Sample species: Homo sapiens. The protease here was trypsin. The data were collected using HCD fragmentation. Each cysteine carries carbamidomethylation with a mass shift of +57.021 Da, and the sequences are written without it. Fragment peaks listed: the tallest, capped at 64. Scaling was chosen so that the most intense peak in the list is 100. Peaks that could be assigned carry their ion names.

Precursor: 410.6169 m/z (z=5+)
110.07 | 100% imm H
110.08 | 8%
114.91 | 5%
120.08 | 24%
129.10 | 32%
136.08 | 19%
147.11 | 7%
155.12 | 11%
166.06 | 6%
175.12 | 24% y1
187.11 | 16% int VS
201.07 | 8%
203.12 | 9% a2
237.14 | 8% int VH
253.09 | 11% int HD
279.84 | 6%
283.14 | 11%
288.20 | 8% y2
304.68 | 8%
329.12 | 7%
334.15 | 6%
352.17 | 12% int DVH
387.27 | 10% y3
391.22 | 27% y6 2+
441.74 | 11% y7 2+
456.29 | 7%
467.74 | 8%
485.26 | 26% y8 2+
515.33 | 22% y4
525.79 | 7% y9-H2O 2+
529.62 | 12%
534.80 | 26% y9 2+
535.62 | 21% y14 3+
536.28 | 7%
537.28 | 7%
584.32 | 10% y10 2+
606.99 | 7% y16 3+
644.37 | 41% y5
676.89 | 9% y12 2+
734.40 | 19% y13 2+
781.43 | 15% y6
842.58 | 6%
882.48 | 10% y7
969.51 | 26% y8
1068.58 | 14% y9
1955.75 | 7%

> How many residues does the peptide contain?
Peptide length = 18 residues.

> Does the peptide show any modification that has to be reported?
No, nothing to report.

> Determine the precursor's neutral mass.
2048.048 Da, the result of (m/z minus 1.00728) times 5.

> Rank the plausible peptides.
VMDVHDGKVVSTHEQVLR
Est. probability: 0.99

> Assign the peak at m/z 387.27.
That's y3 at m/z 387.27, in other words the last 3 residues (VLR), charge 1+.

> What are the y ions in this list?
y1, y2, y3, y4, y5, y6, y7, y8, y9, y10, y12, y13, y14 and y16.